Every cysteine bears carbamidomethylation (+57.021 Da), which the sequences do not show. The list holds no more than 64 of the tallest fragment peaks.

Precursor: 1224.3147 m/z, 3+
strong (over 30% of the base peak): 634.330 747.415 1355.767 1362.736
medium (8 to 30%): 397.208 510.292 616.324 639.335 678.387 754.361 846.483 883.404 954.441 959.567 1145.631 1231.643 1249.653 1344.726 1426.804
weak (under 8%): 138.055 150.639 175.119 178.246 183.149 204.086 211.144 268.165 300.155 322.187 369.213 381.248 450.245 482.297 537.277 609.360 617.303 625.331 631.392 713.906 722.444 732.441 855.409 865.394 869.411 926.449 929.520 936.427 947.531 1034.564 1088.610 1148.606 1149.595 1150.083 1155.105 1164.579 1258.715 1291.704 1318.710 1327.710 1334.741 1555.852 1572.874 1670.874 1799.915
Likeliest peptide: APVILHTSQSNTIPLGELEDEAPLGELVLPSGAFR
Confidence: 99%
Mods: none
Elemental formula: C164H264N42O53
Theoretical neutral mass: 3669.9254 Da
Error: -0.8 ppm
Bond coverage: 26 of 34
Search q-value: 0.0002
Species: Homo sapiens
Order taken from the database: A1-V3, L5-H6, S8-Q9, P14-L15, G16-L18, G32-A33
Identified fragments: y1+ at 175.12 | y2+ at 322.19 | y4+ at 450.25 | y5+ at 537.28 | y6+ at 634.33 | y7+ at 747.42 | y8+ at 846.48 | y9+ at 959.57 | y10+ at 1088.61 | y11+ at 1145.63 | y12+ at 1258.72 | y13+ at 1355.77 | y13++ at 678.39 | y14+ at 1426.80 | y14++ at 713.91 | y15+ at 1555.85 | y16+ at 1670.87 | y17+ at 1799.92 | y22++ at 1155.11 | b3+ at 268.17 | b4+ at 381.25 | b6+ at 631.39 | b7+ at 732.44 | b9+ at 947.53 | b10+ at 1034.56 | b11+ at 1148.61 | b12+ at 1249.65 | b12++ at 625.33 | b13+ at 1362.74 | b15+ at 1572.87 | y6-H2O+ at 616.32 | y6-NH3+ at 617.30 | b9-H2O+ at 929.52 | b12-H2O+ at 1231.64 | b13-H2O+ at 1344.73 | b22-NH3++ at 1150.08 | a13+ at 1334.74 | internal IP-CO at 183.15 | internal IP at 211.14 | internal LGE at 300.16 | internal PLGE at 397.21 | internal PLGEL at 510.29 | internal PLGELV at 609.36 | internal PLGELE at 639.34

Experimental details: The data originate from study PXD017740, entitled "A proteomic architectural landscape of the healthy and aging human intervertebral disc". Derived from Homo sapiens. Peptides were produced with trypsin as the protease. The spectra come from Orbitrap Fusion Lumos, and fragmentation was by HCD.